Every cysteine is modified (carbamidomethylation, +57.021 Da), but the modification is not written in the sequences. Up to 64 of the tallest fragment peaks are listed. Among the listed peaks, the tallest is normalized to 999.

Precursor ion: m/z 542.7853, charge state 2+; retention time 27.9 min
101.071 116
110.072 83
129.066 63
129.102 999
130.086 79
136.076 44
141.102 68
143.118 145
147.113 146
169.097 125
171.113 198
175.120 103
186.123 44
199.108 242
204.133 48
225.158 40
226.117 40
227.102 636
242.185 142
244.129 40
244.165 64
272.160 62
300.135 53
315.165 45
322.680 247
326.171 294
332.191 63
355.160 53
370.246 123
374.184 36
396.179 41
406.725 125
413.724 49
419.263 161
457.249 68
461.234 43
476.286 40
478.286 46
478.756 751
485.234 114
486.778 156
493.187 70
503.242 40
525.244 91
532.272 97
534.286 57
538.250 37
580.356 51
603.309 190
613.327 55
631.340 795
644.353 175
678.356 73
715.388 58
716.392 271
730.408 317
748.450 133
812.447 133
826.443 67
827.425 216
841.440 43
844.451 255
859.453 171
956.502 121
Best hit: GAPEVPDSGKK
Match confidence: 98%
Other possibilities: none close
Share of listed intensity explained: 46% | Protein: Triadin (Trdn, E9Q9K5) | Location: 552-562 | Residues the ladder does not order: G1-A2, S8-K10
Ions assigned: a2 (101.071) | b2 (129.066) | y1-H2O (129.102) | y1-NH3 (130.086) | y1 (147.113) | b3 (226.117) | PEV internal (326.171) | b4 (355.160) | y4 (419.263) | y9++ (478.756) | PDSGK internal (485.234) | y5 (534.286) | PEVPD internal (538.250) | y6-H2O (613.327) | y6 (631.340) | y7 (730.408) | y8-H2O (841.440) | y8 (859.453) | y9 (956.502)
Further peaks fit a co-eluting peptide: LKQLAAEQGK (2+, m/z 543.32): y2 (204.133) | b2 (242.185) | y3 (332.191) | b3 (370.246) | y4 (461.234) | y5 (532.272) | y6 (603.309) | y7 (716.392) | y8 (844.451)

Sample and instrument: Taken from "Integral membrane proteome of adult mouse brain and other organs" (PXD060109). The sample material stems from Mus musculus. Experimental condition: genotype: wild type; material: skeletal muscle; extract: integral membrane fraction (carbonate-extracted); time: adult. Protease: trypsin.